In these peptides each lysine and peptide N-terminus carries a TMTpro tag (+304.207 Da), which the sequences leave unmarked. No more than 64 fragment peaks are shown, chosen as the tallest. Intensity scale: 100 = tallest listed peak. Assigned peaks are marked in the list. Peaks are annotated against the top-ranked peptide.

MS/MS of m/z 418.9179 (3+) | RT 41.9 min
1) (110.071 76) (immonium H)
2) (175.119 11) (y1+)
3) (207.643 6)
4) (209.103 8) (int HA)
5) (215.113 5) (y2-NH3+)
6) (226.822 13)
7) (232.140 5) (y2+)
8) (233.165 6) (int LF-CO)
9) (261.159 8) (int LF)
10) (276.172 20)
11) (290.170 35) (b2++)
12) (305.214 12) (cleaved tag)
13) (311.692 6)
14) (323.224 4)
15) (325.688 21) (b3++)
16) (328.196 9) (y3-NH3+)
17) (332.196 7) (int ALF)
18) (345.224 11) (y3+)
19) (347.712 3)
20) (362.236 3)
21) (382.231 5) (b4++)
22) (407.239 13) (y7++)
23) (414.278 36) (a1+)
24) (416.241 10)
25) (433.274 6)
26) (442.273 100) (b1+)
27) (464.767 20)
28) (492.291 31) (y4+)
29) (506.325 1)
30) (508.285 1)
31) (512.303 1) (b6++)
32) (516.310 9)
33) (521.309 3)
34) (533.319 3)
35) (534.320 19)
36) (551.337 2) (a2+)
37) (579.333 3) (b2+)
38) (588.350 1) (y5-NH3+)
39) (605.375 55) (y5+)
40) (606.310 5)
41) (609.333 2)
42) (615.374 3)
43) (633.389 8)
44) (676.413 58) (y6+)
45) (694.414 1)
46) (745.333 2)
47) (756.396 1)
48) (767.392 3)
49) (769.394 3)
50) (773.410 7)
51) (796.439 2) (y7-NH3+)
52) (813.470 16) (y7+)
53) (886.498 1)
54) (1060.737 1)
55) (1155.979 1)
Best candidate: HHALFLGR, firm
Chemical formula: C52[13C]7H92N16[15N]2O12; Precursor mass error: +0.1 ppm; Backbone bonds with an ion: 7 of 7

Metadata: The peptides result from digestion with trypsin. Measured on Orbitrap Fusion Lumos.